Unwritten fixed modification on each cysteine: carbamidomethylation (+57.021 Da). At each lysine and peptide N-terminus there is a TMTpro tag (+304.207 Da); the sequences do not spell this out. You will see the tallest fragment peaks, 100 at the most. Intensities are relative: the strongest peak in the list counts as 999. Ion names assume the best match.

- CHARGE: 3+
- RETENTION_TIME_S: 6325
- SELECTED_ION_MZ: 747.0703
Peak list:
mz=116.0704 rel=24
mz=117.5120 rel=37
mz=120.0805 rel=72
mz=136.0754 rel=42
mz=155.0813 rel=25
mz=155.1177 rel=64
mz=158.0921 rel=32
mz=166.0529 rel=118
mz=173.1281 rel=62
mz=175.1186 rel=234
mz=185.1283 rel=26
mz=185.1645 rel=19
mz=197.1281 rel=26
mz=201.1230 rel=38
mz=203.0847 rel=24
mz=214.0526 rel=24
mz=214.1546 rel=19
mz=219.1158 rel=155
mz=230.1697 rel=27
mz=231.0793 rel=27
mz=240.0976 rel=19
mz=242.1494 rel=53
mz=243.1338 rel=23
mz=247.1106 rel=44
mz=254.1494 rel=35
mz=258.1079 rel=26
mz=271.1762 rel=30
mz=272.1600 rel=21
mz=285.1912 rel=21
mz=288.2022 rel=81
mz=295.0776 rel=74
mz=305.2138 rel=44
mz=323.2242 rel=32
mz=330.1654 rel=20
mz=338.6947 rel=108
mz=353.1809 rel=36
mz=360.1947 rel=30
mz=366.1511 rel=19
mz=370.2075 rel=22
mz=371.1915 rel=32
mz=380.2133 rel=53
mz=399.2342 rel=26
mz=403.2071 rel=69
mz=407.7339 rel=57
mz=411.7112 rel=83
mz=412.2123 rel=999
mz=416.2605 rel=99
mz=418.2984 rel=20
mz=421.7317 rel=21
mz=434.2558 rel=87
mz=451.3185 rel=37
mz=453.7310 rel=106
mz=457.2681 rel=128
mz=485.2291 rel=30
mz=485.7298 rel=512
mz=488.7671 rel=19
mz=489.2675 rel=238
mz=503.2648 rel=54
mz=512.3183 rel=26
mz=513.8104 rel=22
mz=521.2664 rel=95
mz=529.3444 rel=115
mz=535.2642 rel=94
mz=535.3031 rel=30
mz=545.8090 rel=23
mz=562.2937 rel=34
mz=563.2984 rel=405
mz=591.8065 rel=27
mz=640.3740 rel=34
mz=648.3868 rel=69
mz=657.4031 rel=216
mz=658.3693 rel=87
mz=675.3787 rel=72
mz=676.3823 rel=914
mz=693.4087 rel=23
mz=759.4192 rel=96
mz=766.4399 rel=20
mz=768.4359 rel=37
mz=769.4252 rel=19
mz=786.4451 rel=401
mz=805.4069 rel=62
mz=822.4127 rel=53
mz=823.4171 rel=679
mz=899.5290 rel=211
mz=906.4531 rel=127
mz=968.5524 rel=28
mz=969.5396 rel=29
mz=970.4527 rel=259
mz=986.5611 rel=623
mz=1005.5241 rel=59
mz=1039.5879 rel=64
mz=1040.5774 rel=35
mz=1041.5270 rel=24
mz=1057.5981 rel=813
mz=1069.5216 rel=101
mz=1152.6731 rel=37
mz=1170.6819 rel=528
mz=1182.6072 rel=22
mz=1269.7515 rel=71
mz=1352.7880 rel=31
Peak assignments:
175.1186	y1+ +R
288.2022	y2+ +I
416.2605	y3+ +Q
529.3444	y4+ +L
657.4031	y5+ +Q
786.4451	y6+ +E
899.5290	y7+ +L
986.5611	y8+ +S
1057.5981	y9+ +A
1170.6819	y10+ +L
1269.7515	y11+ +V
434.2558	b1+ +E
563.2984	b2+ +E
676.3823	b3+ +L
823.4171	b4+ +M(ox)
970.4527	b5+ +M(ox)
1069.5216	b6+ +V
1182.6072	b7+ +L
158.0921	y1-NH3+
271.1762	y2-NH3+
399.2342	y3-NH3+
512.3183	y4-NH3+
640.3740	y5-NH3+
768.4359	y6-H2O+
769.4252	y6-NH3+
968.5524	y8-H2O+
969.5396	y8-NH3+
1039.5879	y9-H2O+
1040.5774	y9-NH3+
1152.6731	y10-H2O+
1352.7880	y12-CH4SO+
658.3693	b3-H2O+
759.4192	b4-CH4SO+
805.4069	b4-H2O+
906.4531	b5-CH4SO+
1005.5241	b6-CH4SO+
535.3031	a2+
648.3868	a3+
1041.5270	a6+
173.1281	int. SL-CO
185.1283	int. LA
201.1230	int. SL
214.1546	int. QL-CO
219.1158	int. M(ox)V-CO
240.0976	int. EQ-H2O
242.1494	int. QL
243.1338	int. EL
247.1106	int. M(ox)V
254.1494	int. LAS-H2O
258.1079	int. EQ
272.1600	int. LAS
295.0776	int. M(ox)M(ox)
330.1654	int. SLE
353.1809	int. LEQ-H2O
360.1947	int. M(ox)VL
370.2075	int. QLQ
371.1915	int. LEQ
305.2138	whole tag
Peptide candidates: {"EELM(ox)M(ox)VLASLEQLQIR": "99%"}
Modified residues: oxidation on M4 and oxidation on M5; Chemical formula: C90[13C]7H168N22[15N]2O31S2; Theoretical neutral mass: 2238.1924 Da; Precursor error: -1.5 ppm; Bond coverage: 15 of 15; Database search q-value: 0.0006; Source protein: Laminin subunit alpha-5 (LAMA5, O15230); Residues: 1781-1796; Protein's organism: Homo sapiens; Neutral mass: 2238.189 Da; Order not shown by the fragments: none

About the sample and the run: Sample source (organism): Homo sapiens. Proteolysis was carried out with trypsin. Instrument: Orbitrap Exploris 480, HCD.